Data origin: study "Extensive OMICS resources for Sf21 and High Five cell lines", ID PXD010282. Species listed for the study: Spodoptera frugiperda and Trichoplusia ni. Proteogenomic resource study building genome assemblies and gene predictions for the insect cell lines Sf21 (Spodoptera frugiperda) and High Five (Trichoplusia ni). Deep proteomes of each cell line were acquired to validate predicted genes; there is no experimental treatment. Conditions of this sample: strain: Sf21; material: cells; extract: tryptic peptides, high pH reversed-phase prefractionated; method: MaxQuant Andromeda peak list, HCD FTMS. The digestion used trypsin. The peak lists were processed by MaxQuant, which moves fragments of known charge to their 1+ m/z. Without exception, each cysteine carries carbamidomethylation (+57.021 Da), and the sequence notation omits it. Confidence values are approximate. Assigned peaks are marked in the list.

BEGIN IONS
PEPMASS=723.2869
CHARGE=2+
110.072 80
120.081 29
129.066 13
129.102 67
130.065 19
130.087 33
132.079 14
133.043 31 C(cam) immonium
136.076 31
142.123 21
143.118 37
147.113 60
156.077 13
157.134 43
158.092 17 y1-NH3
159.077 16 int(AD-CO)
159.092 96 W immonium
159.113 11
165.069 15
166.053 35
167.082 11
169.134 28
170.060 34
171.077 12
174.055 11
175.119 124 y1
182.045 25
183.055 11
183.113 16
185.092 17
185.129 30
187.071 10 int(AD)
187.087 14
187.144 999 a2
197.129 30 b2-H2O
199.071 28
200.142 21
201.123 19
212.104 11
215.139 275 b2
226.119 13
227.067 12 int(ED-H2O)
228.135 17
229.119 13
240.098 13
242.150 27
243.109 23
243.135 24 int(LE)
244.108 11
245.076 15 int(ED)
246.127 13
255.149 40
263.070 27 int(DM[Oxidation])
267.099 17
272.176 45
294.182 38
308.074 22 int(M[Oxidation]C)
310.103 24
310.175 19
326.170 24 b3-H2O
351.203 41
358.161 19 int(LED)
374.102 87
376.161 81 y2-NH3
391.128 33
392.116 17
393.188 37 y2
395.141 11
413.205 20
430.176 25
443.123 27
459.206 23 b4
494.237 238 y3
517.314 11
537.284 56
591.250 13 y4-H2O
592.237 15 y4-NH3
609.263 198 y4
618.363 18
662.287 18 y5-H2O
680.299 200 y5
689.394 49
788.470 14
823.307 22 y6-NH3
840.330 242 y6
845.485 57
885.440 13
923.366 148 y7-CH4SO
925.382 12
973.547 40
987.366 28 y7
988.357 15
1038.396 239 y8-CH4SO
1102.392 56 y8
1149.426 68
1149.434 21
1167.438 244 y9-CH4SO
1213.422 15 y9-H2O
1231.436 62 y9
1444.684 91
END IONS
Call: TLEDM[Oxidation]CADTW[Dioxidation]R
Estimated probability: 90%
Modifications: oxidation on M5 and dioxidation on W10
Chemical formula: C57H88N16O24S2
Precursor error: -0.4 ppm
Residues the ladder does not order: T1-L2